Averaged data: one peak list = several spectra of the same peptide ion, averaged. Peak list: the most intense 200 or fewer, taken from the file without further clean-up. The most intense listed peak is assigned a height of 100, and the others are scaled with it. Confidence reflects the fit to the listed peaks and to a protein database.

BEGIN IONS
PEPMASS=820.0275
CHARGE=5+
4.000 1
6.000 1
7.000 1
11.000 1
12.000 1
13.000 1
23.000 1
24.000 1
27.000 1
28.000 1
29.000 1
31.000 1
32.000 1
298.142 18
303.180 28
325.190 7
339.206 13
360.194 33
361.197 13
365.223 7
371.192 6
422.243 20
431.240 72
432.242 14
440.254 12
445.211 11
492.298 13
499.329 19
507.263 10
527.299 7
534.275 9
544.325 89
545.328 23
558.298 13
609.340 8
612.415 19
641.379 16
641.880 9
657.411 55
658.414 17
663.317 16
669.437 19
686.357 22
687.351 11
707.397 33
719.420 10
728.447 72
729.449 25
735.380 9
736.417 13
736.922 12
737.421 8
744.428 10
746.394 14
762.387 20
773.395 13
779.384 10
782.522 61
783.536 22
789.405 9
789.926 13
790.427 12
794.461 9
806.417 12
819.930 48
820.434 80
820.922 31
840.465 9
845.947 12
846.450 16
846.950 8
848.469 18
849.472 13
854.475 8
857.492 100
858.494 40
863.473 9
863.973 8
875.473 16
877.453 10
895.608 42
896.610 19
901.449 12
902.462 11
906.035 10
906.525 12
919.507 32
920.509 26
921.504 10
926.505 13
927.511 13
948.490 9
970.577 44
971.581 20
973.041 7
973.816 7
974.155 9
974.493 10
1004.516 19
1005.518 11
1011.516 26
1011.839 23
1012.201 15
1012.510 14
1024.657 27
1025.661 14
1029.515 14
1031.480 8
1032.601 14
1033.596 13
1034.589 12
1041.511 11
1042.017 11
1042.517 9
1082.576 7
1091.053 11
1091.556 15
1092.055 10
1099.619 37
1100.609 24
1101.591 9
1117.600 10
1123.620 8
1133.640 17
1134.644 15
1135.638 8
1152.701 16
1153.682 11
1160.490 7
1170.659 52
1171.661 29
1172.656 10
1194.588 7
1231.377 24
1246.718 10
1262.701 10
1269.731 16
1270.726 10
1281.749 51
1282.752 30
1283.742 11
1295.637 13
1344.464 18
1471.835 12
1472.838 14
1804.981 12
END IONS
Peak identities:
303.18: y2 +QR
431.24: y3 +Q
544.33: y4 +I
657.41: y5 +L
728.45: y6 +A
857.49: y7 +E
970.58: y8 +I
1099.62: y9 +E
1170.66: y10 +A
1269.73: y11 +V
499.33: b5
612.42: b6 +L
669.44: b7 +G
782.52: b8 +L
895.61: b9 +L
1024.66: b10 +E
1152.70: b11 +Q
1281.75: b12 +E
641.38: b12++
863.47: b16++
527.30: y4-NH3
840.47: y7-NH3
854.48: b16-H2O++
298.14: int PEA
371.19: int LEQ
445.21: int PEAF
558.30: int PEAFL
686.36: int PEAFLQ
432.24: y3 M+1
545.33: y4 M+1
641.88: b12++ M+1
658.41: y5 M+1
687.35: int PEAFLQ M+1
729.45: y6 M+1
783.54: b8 M+1
858.49: y7 M+1
863.97: b16++ M+1
896.61: b9 M+1
971.58: y8 M+1
1025.66: b10 M+1
1100.61: y9 M+1
1171.66: y10 M+1
1172.66: y10 M+2
1270.73: y11 M+1
1282.75: b12 M+1
1283.74: b12 M+2
Candidate sequences:
- KLSAVLGLLEQEPEAFLQSGAQADDSEVAEIEALIQQR (prob. 99%)
Chemical formula: C178H291N47O63
Protein: Cysteine--tRNA ligase (cysS, P21888)
Location: 386-423

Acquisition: Material from Escherichia coli was analysed. The experiment used HCD for fragmentation.